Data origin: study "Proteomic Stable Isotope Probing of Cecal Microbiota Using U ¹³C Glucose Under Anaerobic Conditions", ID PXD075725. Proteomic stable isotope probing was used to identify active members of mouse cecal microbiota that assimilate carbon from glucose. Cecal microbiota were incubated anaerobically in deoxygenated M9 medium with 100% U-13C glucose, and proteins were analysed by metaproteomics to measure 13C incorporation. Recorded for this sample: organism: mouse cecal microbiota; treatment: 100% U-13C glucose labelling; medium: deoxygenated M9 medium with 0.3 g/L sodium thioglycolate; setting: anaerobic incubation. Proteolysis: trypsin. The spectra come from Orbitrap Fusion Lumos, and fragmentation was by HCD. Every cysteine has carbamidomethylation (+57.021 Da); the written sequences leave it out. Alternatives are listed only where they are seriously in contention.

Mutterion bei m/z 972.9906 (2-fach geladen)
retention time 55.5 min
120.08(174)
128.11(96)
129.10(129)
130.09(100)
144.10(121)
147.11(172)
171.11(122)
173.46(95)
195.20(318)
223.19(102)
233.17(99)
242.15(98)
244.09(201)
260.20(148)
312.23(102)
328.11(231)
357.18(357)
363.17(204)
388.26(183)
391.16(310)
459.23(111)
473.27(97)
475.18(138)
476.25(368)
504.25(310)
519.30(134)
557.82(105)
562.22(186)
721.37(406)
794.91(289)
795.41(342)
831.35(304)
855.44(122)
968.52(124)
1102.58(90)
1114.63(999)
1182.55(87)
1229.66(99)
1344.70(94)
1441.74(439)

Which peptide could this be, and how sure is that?
1) IGADFPDDPKEQLMGAIK (99%)

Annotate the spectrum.
immonium F (120.08); y1-H2O (129.10); y1-NH3 (130.09); y1 (147.11); b2 (171.11); b3 (242.15); int(GAD) (244.09); y2 (260.20); int(PDD) (328.11); b4 (357.18); y4 (388.26); int(GADF) (391.16); int(DFPD) (475.18); a5 (476.25); b5 (504.25); y5 (519.30); y10^2+ (557.82); y13^2+ (721.37); y14^2+ (794.91); y14^2+ isotope (795.41); b8 (831.35); y10 (1114.63); y11 (1229.66); y13 (1441.74)

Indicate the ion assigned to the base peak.
At m/z 1114.63 the ion is y10, which denotes the last 10 residues (PKEQLMGAIK), charge 1+.